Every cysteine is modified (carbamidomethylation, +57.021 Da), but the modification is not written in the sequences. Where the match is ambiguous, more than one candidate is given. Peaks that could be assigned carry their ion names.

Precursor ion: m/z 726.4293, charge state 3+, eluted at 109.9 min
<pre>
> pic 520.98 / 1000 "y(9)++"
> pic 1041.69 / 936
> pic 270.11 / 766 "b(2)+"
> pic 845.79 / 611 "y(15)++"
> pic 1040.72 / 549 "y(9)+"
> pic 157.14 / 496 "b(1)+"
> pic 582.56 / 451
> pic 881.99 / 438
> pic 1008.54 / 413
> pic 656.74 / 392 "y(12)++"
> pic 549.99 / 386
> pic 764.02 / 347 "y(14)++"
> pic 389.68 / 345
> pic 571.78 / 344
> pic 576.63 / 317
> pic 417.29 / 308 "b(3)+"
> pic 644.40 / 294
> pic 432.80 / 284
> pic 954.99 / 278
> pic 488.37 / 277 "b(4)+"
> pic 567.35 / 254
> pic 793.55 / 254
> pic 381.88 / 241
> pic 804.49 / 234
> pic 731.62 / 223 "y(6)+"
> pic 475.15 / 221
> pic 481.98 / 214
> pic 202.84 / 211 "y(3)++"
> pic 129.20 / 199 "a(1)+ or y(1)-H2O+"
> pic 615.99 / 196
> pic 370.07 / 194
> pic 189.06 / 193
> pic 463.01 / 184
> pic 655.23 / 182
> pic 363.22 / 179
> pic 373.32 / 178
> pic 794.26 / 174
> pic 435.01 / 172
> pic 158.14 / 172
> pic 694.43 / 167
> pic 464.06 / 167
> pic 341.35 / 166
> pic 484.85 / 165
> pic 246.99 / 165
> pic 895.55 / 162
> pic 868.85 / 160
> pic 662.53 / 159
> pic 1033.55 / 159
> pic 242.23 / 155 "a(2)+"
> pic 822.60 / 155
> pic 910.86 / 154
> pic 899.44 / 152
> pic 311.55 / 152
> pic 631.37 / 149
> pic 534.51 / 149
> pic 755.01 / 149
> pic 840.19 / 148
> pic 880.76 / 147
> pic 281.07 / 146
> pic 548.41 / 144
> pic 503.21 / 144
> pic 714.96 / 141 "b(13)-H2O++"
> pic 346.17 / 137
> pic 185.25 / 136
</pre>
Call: [Carbamyl]-LLFAYSQATVPLVTIITRK (confidence 0.85)
Mods: carbamylation on the N-terminus
Molecular formula: C102H169N25O27
Monoisotopic mass: 2176.2620 Da
Explained intensity: 34%
Backbone bonds with an ion: 9 of 18
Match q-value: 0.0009
Precursor neutral mass: 2176.266 Da
Order not shown by the fragments: S6-Q7, A8-V10, P11-V13, T14-I16, T17-K19

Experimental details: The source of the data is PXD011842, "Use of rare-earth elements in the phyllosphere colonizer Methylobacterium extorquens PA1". The analysed material came from Methylorubrum extorquens PA1. Conditions of this sample: strain: PA1; material: bacterial cells. The protein sample was treated with trypsin for digestion. Instrument: Orbitrap Fusion; fragmentation: HCD. Low-resolution MS/MS; allow 0.5 m/z on fragment masses.